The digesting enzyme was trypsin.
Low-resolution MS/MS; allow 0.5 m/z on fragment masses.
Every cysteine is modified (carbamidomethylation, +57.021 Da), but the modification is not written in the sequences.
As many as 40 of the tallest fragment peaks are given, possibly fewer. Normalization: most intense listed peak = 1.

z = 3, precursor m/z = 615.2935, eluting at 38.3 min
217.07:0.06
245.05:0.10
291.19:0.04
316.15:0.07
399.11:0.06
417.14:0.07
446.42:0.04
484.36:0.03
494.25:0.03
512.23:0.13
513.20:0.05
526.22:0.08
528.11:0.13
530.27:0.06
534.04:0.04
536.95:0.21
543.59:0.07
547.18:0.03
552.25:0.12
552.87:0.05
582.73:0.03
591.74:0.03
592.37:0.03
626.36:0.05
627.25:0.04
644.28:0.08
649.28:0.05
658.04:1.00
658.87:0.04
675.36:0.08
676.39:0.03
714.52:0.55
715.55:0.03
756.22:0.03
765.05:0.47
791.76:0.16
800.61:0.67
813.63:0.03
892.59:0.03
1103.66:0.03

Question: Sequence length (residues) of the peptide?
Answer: Peptide length = 17 residues.

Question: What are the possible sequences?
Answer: DEATLNPPDTDIRDSGK (secure, 99%)

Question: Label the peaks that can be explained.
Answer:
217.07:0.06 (a2)
245.05:0.10 (b2)
291.19:0.04 (y3)
316.15:0.07 (b3)
399.11:0.06 (b4-H2O)
417.14:0.07 (b4)
446.42:0.04 (y8 2+)
484.36:0.03 (n/a)
494.25:0.03 (n/a)
512.23:0.13 (b5-H2O)
513.20:0.05 (b5-H2O iso1)
526.22:0.08 (n/a)
528.11:0.13 (b10 2+ or y15-H2O 3+)
530.27:0.06 (b5)
534.04:0.04 (n/a)
536.95:0.21 (n/a)
543.59:0.07 (n/a)
547.18:0.03 (n/a)
552.25:0.12 (y10 2+)
552.87:0.05 (n/a)
582.73:0.03 (n/a)
591.74:0.03 (y11-H2O 2+)
592.37:0.03 (n/a)
626.36:0.05 (b6-H2O)
627.25:0.04 (n/a)
644.28:0.08 (b6)
649.28:0.05 (n/a)
658.04:1.00 (y12 2+)
658.87:0.04 (n/a)
675.36:0.08 (y6)
676.39:0.03 (y6 iso1)
714.52:0.55 (y13 2+)
715.55:0.03 (n/a)
756.22:0.03 (n/a)
765.05:0.47 (y14 2+)
791.76:0.16 (y15-H2O 2+ or y15-NH3 2+)
800.61:0.67 (y15 2+)
813.63:0.03 (n/a)
892.59:0.03 (n/a)
1103.66:0.03 (y10)